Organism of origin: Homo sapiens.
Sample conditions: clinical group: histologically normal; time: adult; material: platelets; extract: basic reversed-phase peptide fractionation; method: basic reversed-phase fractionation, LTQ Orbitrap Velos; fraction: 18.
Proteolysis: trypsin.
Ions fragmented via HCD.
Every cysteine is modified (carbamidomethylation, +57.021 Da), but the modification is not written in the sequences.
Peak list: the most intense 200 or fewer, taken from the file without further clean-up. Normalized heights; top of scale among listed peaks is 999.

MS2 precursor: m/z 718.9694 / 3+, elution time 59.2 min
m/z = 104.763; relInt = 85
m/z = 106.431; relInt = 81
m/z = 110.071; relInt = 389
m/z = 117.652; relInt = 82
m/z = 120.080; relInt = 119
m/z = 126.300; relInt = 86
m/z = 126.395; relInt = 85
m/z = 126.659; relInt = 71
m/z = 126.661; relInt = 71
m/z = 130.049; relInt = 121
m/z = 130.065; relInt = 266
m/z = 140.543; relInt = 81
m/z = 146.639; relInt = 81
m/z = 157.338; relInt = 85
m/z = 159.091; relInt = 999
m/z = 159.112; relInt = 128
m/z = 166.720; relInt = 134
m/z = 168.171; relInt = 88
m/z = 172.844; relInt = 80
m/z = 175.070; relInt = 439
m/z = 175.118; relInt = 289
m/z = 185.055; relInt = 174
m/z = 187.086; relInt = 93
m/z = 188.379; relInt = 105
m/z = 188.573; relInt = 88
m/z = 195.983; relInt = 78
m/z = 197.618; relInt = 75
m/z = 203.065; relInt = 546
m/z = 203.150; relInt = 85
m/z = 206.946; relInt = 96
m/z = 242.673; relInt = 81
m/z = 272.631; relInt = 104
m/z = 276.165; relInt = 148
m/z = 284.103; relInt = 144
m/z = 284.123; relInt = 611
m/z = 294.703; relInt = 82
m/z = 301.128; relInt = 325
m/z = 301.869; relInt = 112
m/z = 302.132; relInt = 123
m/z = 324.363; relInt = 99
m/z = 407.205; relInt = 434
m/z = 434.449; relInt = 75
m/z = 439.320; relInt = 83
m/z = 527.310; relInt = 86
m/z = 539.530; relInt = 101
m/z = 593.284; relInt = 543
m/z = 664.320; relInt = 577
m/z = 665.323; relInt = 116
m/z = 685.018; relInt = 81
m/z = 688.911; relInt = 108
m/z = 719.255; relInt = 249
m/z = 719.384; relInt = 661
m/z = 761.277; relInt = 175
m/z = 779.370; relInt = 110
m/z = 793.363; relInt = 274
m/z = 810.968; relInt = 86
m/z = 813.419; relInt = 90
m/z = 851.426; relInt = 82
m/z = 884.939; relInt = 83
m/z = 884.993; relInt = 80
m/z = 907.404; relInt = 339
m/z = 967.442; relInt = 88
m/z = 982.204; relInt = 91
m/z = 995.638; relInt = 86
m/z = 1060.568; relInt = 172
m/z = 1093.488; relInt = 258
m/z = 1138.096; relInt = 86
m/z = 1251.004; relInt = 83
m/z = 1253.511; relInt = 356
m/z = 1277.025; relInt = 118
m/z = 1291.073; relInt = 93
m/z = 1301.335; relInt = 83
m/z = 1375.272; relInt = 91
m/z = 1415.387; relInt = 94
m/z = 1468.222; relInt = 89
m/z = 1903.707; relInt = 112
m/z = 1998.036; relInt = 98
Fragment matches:
- 175.12: y1 +R
- 276.17: y2 +T
- 407.21: y3 +M
- 593.28: y4 +W
- 664.32: y5 +A
- 793.36: y6 +E
- 907.40: y7 +N
- 1093.49: y8 +W
- 1253.51: y9 +C
- 203.07: b2 +DS
- 185.06: b2-H2O
- 284.12: b3-H2O
- 175.07: a2
- 301.13: WN internal
- 110.07: imm(H)
- 159.09: imm(W)
- 302.13: WN internal isotope
- 665.32: y5 isotope
Best candidate: DSVWNYHCWNEAWMTR (prob. 99%)
Mods: only the fixed ones
Calculated monoisotopic mass: 2153.8836 Da
Error: +1.3 ppm
Bonds covered: 10 of 15
Taxon: Homo sapiens
Residues whose order the peaks leave open: D1-S2, V3-H7